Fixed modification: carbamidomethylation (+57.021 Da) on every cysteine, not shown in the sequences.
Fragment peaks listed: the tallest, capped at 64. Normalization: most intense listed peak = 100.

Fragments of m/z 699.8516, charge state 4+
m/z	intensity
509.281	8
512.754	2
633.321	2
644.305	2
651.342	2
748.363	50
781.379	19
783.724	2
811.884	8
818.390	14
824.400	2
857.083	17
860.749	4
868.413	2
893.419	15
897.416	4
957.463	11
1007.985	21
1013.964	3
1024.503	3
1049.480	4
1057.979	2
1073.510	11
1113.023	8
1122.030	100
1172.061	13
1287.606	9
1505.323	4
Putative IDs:
#1 NIVQVPMTKYSTFPHRSEGDYGAAK	90%
Chemical formula: C124H190N34O38S | Calculated mass: 2795.3701 Da | Share of listed intensity explained: 81% | Neutral mass: 2795.377 Da | Stretches of unproven order: N1-I2, V3-Q4, S11-F13, P14-D20, Y21-K25
Marked peaks:
mz,ion
509.281,y(5)
1287.606,y(12)
644.305,y(12)^2+
811.884,y(15)^2+
893.419,y(16)^2+
957.463,y(17)^2+
1007.985,y(18)^2+
1073.510,y(19)^2+
1122.030,y(20)^2+
748.363,y(20)^3+
781.379,y(21)^3+
857.083,y(23)^3+
1113.023,y(20)-18^2+

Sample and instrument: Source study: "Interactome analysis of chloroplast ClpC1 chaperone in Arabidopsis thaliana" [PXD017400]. Taxonomy: Arabidopsis thaliana. Experimental condition: material: rosette leaf, StrepTactin affinity eluate. The proteins had been digested by trypsin. Mass spectrometer: Q Exactive.